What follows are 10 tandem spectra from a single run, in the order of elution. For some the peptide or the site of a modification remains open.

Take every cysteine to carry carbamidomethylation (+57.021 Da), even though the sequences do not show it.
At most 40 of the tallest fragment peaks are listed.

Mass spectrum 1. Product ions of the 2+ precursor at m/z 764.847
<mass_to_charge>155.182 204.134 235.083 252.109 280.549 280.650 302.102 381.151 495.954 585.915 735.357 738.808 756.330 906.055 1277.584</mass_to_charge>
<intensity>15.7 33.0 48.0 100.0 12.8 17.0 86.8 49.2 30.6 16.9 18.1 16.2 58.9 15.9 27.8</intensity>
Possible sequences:
  NHEENGLTTEAEGK [90%]
Explained intensity: 61% | Measured neutral mass: 1527.679 Da
Ion assignments:
y2: 204.13
b2-NH3: 235.08
b2: 252.11
b3: 381.15
y7: 735.36
p-NH3²⁺: 756.33
y12: 1277.58

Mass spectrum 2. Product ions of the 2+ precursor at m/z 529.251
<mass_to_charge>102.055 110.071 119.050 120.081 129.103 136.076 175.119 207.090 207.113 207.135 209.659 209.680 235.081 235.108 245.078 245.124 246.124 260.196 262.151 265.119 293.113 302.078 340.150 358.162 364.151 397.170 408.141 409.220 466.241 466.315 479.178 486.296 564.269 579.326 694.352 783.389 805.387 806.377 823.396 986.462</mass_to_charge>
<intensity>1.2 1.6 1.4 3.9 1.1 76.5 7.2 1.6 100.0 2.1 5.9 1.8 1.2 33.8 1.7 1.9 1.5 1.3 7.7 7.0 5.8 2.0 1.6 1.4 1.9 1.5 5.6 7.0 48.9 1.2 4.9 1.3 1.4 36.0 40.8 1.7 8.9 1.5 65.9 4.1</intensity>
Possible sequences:
  AYEDLGFSR [99%]
Explained intensity: 94% | Measured neutral mass: 1056.487 Da
Ion assignments:
E immonium: 102.06
F immonium: 120.08
Y immonium: 136.08
y1: 175.12
a2: 207.11
b2: 235.11
int(ED): 245.08
y2-NH3: 245.12
y2: 262.15
int(YE-CO): 265.12
int(YE): 293.11
int(EDL-H2O): 340.15
int(EDL): 358.16
b3: 364.15
int(YED): 408.14
y3: 409.22
y4: 466.24
b4: 479.18
y5: 579.33
y6: 694.35
y7-H2O: 805.39
y7-NH3: 806.38
y7: 823.40
y8: 986.46

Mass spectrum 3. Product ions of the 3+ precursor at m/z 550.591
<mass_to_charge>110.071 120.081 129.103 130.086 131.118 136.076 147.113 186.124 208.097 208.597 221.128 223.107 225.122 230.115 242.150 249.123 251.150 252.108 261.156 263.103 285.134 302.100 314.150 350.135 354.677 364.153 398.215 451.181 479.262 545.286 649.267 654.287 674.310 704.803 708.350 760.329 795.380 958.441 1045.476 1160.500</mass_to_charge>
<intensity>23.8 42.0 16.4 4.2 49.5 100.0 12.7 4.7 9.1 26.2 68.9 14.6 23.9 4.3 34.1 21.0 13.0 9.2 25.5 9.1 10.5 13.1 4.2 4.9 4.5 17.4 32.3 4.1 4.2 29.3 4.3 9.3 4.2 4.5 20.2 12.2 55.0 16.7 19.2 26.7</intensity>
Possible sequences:
  LQTFDSYSYFHNK [99%]
Explained intensity: 82% | Measured neutral mass: 1648.751 Da
Ion assignments:
H immonium: 110.07
F immonium: 120.08
y1-H2O: 129.10
y1-NH3: 130.09
Y immonium: 136.08
y1: 147.11
int(TF-CO): 221.13
b2-NH3: 225.12
int(QT): 230.12
b2: 242.15
int(TF): 249.12
int(HN): 252.11
y2: 261.16
int(FD): 263.10
int(FH): 285.13
int(FDS): 350.14
y5²⁺: 354.68
int(TFD): 364.15
y3: 398.22
int(TFDS): 451.18
y4: 545.29
y10²⁺: 654.29
b6-H2O: 674.31
y5: 708.35
y12-NH3²⁺: 760.33
y6: 795.38
y7: 958.44
y8: 1045.48
y9: 1160.50

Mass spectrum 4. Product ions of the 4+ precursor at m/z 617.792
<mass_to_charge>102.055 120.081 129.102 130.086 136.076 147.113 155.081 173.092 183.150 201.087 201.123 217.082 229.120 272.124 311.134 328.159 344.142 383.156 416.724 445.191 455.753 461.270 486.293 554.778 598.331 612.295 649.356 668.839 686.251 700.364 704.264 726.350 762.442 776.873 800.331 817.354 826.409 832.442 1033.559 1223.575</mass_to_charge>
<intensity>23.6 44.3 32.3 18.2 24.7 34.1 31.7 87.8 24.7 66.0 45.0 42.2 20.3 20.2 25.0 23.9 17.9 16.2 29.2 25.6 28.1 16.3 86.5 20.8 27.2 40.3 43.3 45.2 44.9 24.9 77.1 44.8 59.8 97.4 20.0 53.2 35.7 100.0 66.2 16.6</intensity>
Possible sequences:
  QAQCTDIVTDLDFEPHHNTVK [99%]
Explained intensity: 63% | Measured neutral mass: 2467.139 Da
Ion assignments:
E immonium: 102.06
F immonium: 120.08
y1-H2O: 129.10
y1-NH3: 130.09
y1: 147.11
int(VT): 201.12
int(TD): 217.08
int(DI): 229.12
b3-NH3: 311.13
b3: 328.16
y7²⁺: 416.72
int(TDLD): 445.19
y4: 461.27
y9²⁺: 554.78
y5: 598.33
y10²⁺: 612.30
y11²⁺: 668.84
b6-H2O: 686.25
b6: 704.26
y12²⁺: 726.35
y13²⁺: 776.87
b7-NH3: 800.33
b7: 817.35
y14²⁺: 826.41
y7: 832.44
y10: 1223.58
Likely co-fragmented peptide: AEDGVLYPLEK, charge 2, m/z 617.32; its peaks: b2 201.09, y4 486.29, y5 649.36, y6 762.44, y9 1033.56

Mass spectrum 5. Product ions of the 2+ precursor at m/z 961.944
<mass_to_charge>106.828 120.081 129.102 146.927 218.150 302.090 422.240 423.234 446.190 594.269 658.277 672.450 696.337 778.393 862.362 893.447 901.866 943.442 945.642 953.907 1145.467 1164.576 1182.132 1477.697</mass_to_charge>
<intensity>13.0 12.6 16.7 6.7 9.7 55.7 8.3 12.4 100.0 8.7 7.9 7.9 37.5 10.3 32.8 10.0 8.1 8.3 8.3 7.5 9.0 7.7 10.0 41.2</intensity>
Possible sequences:
  KSDDPDLCVDNELGFAK [90%]
Explained intensity: 48% | Measured neutral mass: 1921.873 Da
Ion assignments:
F immonium: 120.08
y1-H2O: 129.10
y2: 218.15
y4: 422.24
b4: 446.19
b6: 658.28
y8: 893.45
b10: 1145.47
y13: 1477.70

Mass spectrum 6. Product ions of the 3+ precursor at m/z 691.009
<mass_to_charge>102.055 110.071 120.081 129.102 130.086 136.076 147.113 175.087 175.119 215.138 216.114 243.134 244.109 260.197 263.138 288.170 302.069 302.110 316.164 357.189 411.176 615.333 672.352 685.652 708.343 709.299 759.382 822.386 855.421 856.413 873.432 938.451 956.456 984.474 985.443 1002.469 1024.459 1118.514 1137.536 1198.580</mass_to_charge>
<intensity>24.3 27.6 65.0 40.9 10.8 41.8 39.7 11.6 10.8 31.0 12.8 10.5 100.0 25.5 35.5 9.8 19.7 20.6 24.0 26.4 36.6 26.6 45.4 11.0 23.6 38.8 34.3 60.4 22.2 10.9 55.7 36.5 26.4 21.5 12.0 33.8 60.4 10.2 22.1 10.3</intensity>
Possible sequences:
  SWHPVTFTLENSGPEEIK [99%]
Explained intensity: 57% | Measured neutral mass: 2070.005 Da
Ion assignments:
E immonium: 102.06
H immonium: 110.07
F immonium: 120.08
y1-H2O: 129.10
y1-NH3: 130.09
y1: 147.11
int(TL): 215.14
int(LE): 243.13
y2: 260.20
b3: 411.18
y5: 615.33
y6: 672.35
b6: 708.34
y7: 759.38
b7: 855.42
y8-NH3: 856.41
y8: 873.43
b8-H2O: 938.45
b8: 956.46
y9-H2O: 984.47
y9-NH3: 985.44
y9: 1002.47
b10: 1198.58

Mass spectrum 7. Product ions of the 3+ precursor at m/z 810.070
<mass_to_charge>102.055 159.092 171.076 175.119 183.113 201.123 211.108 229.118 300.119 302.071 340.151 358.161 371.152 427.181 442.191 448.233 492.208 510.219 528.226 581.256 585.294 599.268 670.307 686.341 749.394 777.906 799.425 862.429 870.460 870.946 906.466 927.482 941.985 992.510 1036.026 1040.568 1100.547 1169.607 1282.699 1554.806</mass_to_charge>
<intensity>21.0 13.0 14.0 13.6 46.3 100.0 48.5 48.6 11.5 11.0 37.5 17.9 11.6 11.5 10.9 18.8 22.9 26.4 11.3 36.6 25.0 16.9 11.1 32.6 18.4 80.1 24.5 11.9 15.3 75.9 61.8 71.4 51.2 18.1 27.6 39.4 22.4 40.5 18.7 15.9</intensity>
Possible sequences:
  EVESTAAWGSQLELGALTHCLR [99%]
Explained intensity: 84% | Measured neutral mass: 2427.188 Da
Ion assignments:
a1: 102.06
W immonium: 159.09
y1: 175.12
a2: 201.12
b2-H2O: 211.11
b2: 229.12
b3-H2O: 340.15
b3: 358.16
b4-H2O: 427.18
y3: 448.23
b5-H2O: 528.23
y4: 585.29
b6-H2O: 599.27
b7-H2O: 670.31
y5: 686.34
y13²⁺: 749.39
y14²⁺: 777.91
y6: 799.43
y15-NH3²⁺: 862.43
y7: 870.46
y15²⁺: 870.95
y16²⁺: 906.47
y8: 927.48
y17²⁺: 941.99
y18²⁺: 992.51
y19²⁺: 1036.03
y9: 1040.57
y20²⁺: 1100.55
y10: 1169.61
y11: 1282.70
y14: 1554.81

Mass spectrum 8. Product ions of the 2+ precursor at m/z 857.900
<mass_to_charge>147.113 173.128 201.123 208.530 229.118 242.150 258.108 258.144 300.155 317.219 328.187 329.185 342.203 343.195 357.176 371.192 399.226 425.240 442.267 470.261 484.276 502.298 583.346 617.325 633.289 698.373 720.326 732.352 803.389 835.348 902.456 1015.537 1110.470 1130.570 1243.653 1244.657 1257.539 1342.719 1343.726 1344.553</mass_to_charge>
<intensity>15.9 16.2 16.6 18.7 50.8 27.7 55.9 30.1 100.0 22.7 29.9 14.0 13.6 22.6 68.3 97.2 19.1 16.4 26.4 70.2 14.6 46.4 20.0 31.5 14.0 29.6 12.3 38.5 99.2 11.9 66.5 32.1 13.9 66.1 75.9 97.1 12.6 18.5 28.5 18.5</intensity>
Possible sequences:
  SLGLSFFQDSPMEEK [90%]
Explained intensity: 10% | Measured neutral mass: 1713.785 Da
Ion assignments:
y1: 147.11
a2: 173.13
b2: 201.12
b3: 258.14
y5: 633.29
y6: 720.33
y7: 835.35
y9: 1110.47
y10: 1257.54
Likely co-fragmented peptide: LDAAVLDLVADDGQGIK, charge 2, m/z 856.95; its peaks: b2 229.12, b3 300.16, y3 317.22, b4 371.19, b5 470.26, y5 502.30, b6 583.35, y6 617.33, b7 698.37, y7 732.35, y8 803.39, y9 902.46, y10 1015.54, y11 1130.57, y12 1243.65, y13 1342.72

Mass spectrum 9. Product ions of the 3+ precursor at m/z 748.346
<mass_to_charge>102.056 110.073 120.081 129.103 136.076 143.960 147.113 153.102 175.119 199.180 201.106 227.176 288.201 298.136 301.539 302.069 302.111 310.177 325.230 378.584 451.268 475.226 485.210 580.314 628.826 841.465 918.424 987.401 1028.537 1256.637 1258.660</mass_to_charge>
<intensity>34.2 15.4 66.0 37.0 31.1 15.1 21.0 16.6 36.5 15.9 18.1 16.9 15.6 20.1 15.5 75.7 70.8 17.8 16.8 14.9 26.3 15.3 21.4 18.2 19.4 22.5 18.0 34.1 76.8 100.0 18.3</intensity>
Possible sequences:
  HM(ox)LCQATEPMSTFLEYIR [90%]
Explained intensity: 50% | Measured neutral mass: 2242.016 Da
Ion assignments:
E immonium: 102.06
H immonium: 110.07
F immonium: 120.08
Y immonium: 136.08
y1: 175.12
y2: 288.20
y3: 451.27
y4: 580.31
y10²⁺: 628.83
b8: 987.40
y8: 1028.54
y10: 1256.64

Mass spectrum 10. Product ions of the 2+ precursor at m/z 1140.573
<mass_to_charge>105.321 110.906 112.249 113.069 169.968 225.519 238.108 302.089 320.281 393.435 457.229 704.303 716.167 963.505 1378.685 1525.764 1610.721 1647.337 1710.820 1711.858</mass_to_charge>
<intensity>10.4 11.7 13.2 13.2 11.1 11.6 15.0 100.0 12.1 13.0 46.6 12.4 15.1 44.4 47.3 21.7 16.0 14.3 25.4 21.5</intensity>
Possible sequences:
  ILDDIGGAFGMGAVGGSAFHFIK [60%]
Measured neutral mass: 2279.131 Da
Ion assignments:
b4: 457.23
y9: 963.51
y14: 1378.69
y15: 1525.76
y18: 1710.82

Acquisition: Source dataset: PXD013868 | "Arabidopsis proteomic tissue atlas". The sample analysed here came from Arabidopsis thaliana. Experimental condition: strain: Columbia-0; genotype: wild type. Digestion of the proteins employed trypsin. Mass spectrometer: Q Exactive HF. Fragmentation method: HCD.